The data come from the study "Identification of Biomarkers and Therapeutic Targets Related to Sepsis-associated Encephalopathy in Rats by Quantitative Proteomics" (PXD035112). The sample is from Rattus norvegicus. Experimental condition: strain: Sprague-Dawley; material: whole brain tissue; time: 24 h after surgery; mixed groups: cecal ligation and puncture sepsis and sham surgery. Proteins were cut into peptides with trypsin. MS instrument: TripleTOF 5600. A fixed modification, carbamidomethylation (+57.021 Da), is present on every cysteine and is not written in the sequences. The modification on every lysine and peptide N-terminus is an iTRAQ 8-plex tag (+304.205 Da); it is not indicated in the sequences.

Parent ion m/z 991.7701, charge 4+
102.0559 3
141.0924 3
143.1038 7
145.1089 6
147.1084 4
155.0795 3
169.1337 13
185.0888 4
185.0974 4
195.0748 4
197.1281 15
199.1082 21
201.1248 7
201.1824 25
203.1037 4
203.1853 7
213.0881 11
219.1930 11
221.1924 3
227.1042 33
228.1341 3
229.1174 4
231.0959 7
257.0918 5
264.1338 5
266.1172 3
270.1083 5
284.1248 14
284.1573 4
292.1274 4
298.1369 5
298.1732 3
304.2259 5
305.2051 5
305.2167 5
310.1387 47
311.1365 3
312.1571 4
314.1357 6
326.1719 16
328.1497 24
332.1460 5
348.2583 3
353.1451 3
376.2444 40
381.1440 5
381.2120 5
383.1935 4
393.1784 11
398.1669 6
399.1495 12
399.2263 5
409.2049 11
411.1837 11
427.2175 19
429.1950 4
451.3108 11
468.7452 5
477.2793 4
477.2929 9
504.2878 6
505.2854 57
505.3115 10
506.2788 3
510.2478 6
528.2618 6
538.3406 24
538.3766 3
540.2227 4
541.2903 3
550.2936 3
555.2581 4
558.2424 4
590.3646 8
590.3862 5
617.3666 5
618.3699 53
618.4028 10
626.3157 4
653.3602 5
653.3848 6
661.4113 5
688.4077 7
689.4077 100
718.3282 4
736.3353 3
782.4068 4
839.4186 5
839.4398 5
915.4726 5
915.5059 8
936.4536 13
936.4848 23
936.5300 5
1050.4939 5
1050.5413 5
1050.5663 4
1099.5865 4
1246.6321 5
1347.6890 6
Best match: AELAPETTETPVETPETVQATDLSVNPGEDSK, very likely, 90%
Error: +14.3 ppm; Explained intensity: 50%; Cleavages seen: 14 of 31; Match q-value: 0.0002; Source protein: Proline-rich transmembrane protein 2 (Prrt2, D3ZFB6); Position in protein: 65-96; Species: Rattus norvegicus; Observed mass: 3963.051 Da
Fragment annotation:
- 689.4077: b4
- 505.2854: b2
- 618.3699: b3
- 310.1387: internal-PET-H2O
- 376.2444: b1
- 538.3406: y2
- 328.1497: internal-PET
- 936.4848: y6
- 427.2175: internal-ETPV
- 399.1495: internal-PGED
- 451.3108: y1
- 477.2929: a2
- 915.5059: b6
- 1347.6890: b10
- 653.3848: y3
- 590.3862: a3
- 1050.5413: y7
- 298.1369: internal-APE
- 661.4113: a4
- 468.7452: y6++
- 839.4398: y5
- 1246.6321: b9
- 383.1935: y4-NH3++
- 1099.5865: b8-H2O
- 429.1950: internal-PETT
- 782.4068: y4
- 298.1732: internal-TPV
- 348.2583: a1